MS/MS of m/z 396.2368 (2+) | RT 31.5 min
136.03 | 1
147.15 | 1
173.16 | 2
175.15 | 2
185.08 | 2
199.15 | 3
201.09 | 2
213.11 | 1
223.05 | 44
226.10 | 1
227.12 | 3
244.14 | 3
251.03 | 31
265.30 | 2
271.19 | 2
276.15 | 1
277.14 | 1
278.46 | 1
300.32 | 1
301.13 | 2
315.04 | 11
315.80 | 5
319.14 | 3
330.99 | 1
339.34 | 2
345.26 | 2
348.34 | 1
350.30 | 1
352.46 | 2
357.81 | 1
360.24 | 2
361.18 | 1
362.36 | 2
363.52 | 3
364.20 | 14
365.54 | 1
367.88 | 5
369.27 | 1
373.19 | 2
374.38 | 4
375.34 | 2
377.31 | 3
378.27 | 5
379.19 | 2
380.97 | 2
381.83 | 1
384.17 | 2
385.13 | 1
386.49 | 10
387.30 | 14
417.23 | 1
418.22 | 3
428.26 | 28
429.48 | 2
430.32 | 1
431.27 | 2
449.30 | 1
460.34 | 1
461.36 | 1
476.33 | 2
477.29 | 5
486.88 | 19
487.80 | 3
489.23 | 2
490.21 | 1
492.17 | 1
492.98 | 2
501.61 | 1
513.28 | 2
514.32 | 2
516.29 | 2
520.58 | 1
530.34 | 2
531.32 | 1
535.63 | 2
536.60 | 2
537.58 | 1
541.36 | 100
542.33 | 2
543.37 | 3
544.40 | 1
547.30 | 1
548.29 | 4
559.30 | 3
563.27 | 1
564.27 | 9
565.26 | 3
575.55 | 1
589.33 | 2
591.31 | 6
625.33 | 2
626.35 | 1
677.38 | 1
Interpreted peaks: a2 = 223.05 | y2-NH3 = 227.12 | y2 = 244.14 | b2 = 251.03 | y5(2+) = 271.19 | y3 = 315.04 | b3 = 364.20 | precursor-H2O(2+) = 387.30 | y4 = 428.26 | b4 = 477.29 | b5-H2O = 530.34 | y5 = 541.36 | y5 13C = 542.33 | b5 = 548.29
Top candidate: SYIIAPK, 99%
Molecular formula: C38H62N8O10
Calculated monoisotopic mass: 790.4589 Da
Matched intensity: 59%
Cleavages seen: 4 of 6
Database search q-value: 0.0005
Observed mass: 790.459 Da

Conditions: The digestion used trypsin. The fragmentation method was CID, and the measurements were made on LTQ Orbitrap Velos. MS2 resolution: low (0.5 m/z tolerance).